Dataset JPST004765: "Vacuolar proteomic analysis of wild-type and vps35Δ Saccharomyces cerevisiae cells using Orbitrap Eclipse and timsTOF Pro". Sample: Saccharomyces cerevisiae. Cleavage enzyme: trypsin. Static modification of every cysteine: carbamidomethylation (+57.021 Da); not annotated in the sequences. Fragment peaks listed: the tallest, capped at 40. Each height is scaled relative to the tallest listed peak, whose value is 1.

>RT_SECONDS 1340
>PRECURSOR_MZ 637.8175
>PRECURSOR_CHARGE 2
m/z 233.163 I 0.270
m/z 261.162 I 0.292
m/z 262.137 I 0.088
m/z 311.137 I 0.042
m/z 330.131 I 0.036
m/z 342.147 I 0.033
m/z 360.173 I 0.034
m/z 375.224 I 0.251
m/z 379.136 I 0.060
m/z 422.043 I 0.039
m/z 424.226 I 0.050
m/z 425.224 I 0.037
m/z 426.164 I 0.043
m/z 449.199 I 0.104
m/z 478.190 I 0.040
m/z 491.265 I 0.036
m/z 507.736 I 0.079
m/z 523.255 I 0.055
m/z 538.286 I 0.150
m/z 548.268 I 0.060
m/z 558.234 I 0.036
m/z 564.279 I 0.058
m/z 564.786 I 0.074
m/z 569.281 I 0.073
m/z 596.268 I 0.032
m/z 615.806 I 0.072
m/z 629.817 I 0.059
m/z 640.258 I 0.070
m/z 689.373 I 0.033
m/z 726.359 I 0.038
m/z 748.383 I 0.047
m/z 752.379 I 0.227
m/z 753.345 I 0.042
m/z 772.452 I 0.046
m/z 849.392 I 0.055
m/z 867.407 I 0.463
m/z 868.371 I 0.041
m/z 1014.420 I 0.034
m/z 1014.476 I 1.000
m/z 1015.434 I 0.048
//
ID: FLFDDVYLDK
Probability correct: 99%
Other possibilities: none close
PTMs: none; Chemical formula: C62H87N11O18; Calculated monoisotopic mass: 1273.6231 Da; Error: -2.0 ppm; Backbone bonds with an ion: 7 of 9; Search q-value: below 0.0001; Protein match: Nucleoporin NUP145 (NUP145, P49687); Species: Saccharomyces cerevisiae; Stretches of unproven order: D5-V6, D9-K10
Peak labels: 262.137 y2 | 375.224 y3 | 538.286 y4 | 752.379 y6 | 867.407 y7 | 1014.476 y8 | 507.736 y8(2+) | 564.279 y9(2+) | 261.162 b2 | 523.255 b4 | 849.392 y7-H2O | 233.163 a2 | 330.131 int. DDV